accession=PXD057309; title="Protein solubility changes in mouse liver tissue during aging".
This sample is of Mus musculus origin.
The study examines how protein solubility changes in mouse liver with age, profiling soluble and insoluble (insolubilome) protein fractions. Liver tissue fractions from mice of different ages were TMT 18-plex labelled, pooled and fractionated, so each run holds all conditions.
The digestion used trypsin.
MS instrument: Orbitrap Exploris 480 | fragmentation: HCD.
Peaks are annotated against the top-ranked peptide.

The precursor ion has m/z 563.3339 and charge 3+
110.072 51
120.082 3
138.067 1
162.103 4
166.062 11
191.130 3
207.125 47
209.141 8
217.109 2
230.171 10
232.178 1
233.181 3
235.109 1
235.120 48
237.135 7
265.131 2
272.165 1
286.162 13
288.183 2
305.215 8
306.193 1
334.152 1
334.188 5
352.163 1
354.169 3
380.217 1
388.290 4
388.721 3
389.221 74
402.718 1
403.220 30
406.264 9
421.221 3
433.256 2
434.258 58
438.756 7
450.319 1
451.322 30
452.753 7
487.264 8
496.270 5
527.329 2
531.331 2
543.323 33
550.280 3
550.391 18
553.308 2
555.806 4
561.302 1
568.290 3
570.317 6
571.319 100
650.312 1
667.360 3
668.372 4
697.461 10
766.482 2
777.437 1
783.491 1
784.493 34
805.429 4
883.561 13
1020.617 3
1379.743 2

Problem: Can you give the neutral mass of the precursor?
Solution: 1686.980 Da [(m/z − 1.00728) × 3].

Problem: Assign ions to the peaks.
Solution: Imm-H at 110.072, Imm-F at 120.082, HP-CO internal at 207.125, HV-CO internal at 209.141, SF internal at 235.109, HP internal at 235.120, HV internal at 237.135, b2²⁺ at 286.162, cleaved tag at 305.215, PHV internal at 334.188, b4²⁺ at 403.220, a1 at 406.264, PHVS internal at 421.221, b1 at 434.258, y1 at 451.322, b5²⁺ at 452.753, b6-H2O²⁺ at 487.264, b6²⁺ at 496.270, a2 at 543.323, y2 at 550.391, b2-H2O at 553.308, PHVSF internal at 568.290, b2 at 571.319, PHVSFV internal at 667.360, b3 at 668.372, y3 at 697.461, y4-H2O at 766.482, a4 at 777.437, y4 at 784.493, b4 at 805.429, y5 at 883.561, y6 at 1020.617

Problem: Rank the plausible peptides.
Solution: [TMTpro]-EHPHVSFVK[TMTpro] (0.99)

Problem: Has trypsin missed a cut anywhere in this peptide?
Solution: None.

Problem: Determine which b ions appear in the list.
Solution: b1, b2, b3, b4, b5 and b6.

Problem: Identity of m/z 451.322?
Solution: m/z 451.322 is identified as y1, representing the last residue (K), charge 1+.